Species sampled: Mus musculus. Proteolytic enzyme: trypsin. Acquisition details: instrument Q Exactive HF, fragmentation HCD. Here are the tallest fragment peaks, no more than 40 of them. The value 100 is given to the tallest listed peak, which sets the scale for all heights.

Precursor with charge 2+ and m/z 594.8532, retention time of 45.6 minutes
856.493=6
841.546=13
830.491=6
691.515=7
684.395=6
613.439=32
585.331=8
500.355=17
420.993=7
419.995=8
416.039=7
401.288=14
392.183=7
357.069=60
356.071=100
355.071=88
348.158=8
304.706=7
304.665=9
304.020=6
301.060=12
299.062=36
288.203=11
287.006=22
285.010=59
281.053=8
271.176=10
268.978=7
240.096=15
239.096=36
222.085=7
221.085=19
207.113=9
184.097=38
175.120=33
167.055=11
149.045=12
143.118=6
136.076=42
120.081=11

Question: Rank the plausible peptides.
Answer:
1. [Acetyl]-AAYK[Succinyl]LVLIR [99%]

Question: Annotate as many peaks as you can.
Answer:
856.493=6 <unassigned>
841.546=13 <y6>
830.491=6 <unassigned>
691.515=7 <unassigned>
684.395=6 <unassigned>
613.439=32 <y5>
585.331=8 <unassigned>
500.355=17 <y4>
420.993=7 <unassigned>
419.995=8 <unassigned>
416.039=7 <unassigned>
401.288=14 <y3>
392.183=7 <unassigned>
357.069=60 <unassigned>
356.071=100 <unassigned>
355.071=88 <unassigned>
348.158=8 <b3>
304.706=7 <unassigned>
304.665=9 <unassigned>
304.020=6 <unassigned>
301.060=12 <unassigned>
299.062=36 <unassigned>
288.203=11 <y2>
287.006=22 <unassigned>
285.010=59 <unassigned>
281.053=8 <unassigned>
271.176=10 <y2-NH3>
268.978=7 <unassigned>
240.096=15 <unassigned>
239.096=36 <unassigned>
222.085=7 <unassigned>
221.085=19 <unassigned>
207.113=9 <unassigned>
184.097=38 <unassigned>
175.120=33 <y1>
167.055=11 <unassigned>
149.045=12 <unassigned>
143.118=6 <unassigned>
136.076=42 <immonium Y>
120.081=11 <unassigned>